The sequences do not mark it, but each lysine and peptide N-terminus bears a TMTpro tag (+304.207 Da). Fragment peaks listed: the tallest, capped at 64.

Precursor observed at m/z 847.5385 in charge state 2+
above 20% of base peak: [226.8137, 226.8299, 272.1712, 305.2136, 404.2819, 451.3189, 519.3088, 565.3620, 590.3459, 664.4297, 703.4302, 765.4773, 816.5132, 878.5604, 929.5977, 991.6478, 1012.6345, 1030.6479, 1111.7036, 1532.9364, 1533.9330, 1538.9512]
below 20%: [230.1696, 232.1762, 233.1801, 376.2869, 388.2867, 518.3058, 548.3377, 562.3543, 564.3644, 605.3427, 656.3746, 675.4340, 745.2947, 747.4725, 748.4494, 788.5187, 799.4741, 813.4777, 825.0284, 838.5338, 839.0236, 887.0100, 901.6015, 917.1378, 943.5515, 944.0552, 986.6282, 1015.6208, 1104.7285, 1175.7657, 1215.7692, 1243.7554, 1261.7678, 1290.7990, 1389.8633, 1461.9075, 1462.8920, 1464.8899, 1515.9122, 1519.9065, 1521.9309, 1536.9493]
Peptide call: VDALLLTVNK
Reliability: near certain, 99%
Modifications: only the fixed ones | Elemental formula: C65[13C]14H138N14[15N]4O21 | Calculated monoisotopic mass: 1693.0635 Da | Mass error: -0.6 ppm | Matched intensity: 70% | Backbone bonds with an ion: 9 of 9 | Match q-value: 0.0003 | Protein: Methyl-accepting chemotaxis protein (mcpA, Q6MJE7) | Organism: Bdellovibrio bacteriovorus | Order not fixed by the main ion series: none
Marked peaks:
* 305.2136 = whole tag
* 376.2869 = a1
* 404.2819 = b1
* 451.3189 = y1
* 519.3088 = b2
* 548.3377 = y2-NH3
* 562.3543 = a3
* 565.3620 = y2
* 590.3459 = b3
* 664.4297 = y3
* 675.4340 = a4
* 703.4302 = b4
* 747.4725 = y4-H2O
* 748.4494 = y4-NH3
* 765.4773 = y4
* 788.5187 = a5
* 816.5132 = b5
* 838.5338 = prec-H2O²⁺
* 839.0236 = prec-NH3²⁺
* 878.5604 = y5
* 901.6015 = a6
* 929.5977 = b6
* 991.6478 = y6
* 1012.6345 = b7-H2O
* 1030.6479 = b7
* 1104.7285 = y7
* 1111.7036 = b8-H2O
* 1175.7657 = y8
* 1243.7554 = b9
* 1290.7990 = y9

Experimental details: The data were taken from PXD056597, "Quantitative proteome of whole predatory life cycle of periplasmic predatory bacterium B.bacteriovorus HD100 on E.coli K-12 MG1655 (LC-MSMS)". Taxonomy: Bdellovibrio bacteriovorus HD100. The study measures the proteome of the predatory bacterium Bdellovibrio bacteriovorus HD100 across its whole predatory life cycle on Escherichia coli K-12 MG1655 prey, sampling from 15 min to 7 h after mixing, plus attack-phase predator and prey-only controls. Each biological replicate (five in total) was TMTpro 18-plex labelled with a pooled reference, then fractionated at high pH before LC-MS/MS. Cell pellets boiled in SDS/DTT, SP3 cleanup, trypsin digestion, TMTpro 18-plex labelling with pooled reference, high-pH reversed-phase prefractionation into 9 pools, nano-LC C18 DDA on Orbitrap with HCD. The sample: strain: HD100 and K-12 MG1655; material: cell pellet; genotype: wild type; medium: Ca/HEPES buffer. For digestion, trypsin was used. Spectra from Orbitrap Fusion Lumos.